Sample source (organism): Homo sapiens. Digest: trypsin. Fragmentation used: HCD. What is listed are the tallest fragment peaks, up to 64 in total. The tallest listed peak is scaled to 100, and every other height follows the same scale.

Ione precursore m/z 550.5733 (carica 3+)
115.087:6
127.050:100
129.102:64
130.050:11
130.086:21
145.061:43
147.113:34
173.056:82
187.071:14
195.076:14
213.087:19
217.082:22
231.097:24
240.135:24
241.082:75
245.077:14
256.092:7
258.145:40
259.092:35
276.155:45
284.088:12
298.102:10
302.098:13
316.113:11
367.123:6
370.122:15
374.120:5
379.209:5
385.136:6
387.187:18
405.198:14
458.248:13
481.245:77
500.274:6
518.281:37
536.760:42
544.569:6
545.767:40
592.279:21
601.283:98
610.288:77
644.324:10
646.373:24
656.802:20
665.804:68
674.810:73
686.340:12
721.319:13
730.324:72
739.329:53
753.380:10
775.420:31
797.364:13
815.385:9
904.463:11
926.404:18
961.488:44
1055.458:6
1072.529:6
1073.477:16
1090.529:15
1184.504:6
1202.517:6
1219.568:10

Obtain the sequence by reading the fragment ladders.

The precursor ion (m/z 550.5733, charge 3+) has a neutral mass of 1648.698 Da.

Take water plus a proton (19.018) as the start and read the y series from the C-terminus:
y1 147.113: +128.095 = K
y2 276.155: +129.042 = E
y3 405.198: +129.043 = E
y4 518.281: +113.083 = L/I
y5 646.373: +128.092 = K
y6 775.420: +129.047 = E
y7 904.463: +129.043 = E
y8 961.488: +57.025 = G
y9 1090.529: +129.041 = E
y10 1219.568: +129.039 = E
Delta mass, final y ion to intact peptide (MH+): 430.14 = a stretch that the mass alone does not identify

The b ions, taken from the N-terminus, build up from a proton (1.007):
b2 173.056: +172.049 = a gap that could be D + G
b3 302.098: +129.042 = E

Given the precursor mass, the b ion at 302.098 and the y ion at 1219.568 break bonds that are 129.05 apart: E

The steps fix [172.049 Da]EEEEGEEKLEEK, where a mass stands for residues that they leave open. Leu and Ile weigh the same, so both are written L.

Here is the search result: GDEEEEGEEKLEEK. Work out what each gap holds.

GD accounts for the 172.049 gap (calc. 172.048).
Whole peptide: calculated 1648.695 Da, measured 1648.698.

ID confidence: firm, 99%
Labelled peaks: 129.102 y1-H2O, 130.086 y1-NH3, 145.061 a2, 147.113 y1, 173.056 b2, 187.071 int EG, 217.082 int DE-CO, 231.097 int EE-CO, 241.082 int EE-H2O, 245.077 int DE, 258.145 y2-H2O, 259.092 int EE, 276.155 y2, 284.088 b3-H2O, 298.102 int EEG-H2O, 302.098 b3, 316.113 int EEG, 374.120 int DEE, 379.209 y6-H2O++, 387.187 y3-H2O, 405.198 y3, 481.245 y8++, 500.274 y4-H2O, 518.281 y4, 536.760 y9-H2O++, 544.569 p-H2O+++, 545.767 y9++, 601.283 y10-H2O++, 610.288 y10++, 646.373 y5, 665.804 y11-H2O++, 674.810 y11++, 730.324 y12-H2O++, 739.329 y12++, 775.420 y6, 904.463 y7, 961.488 y8, 1090.529 y9, 1219.568 y10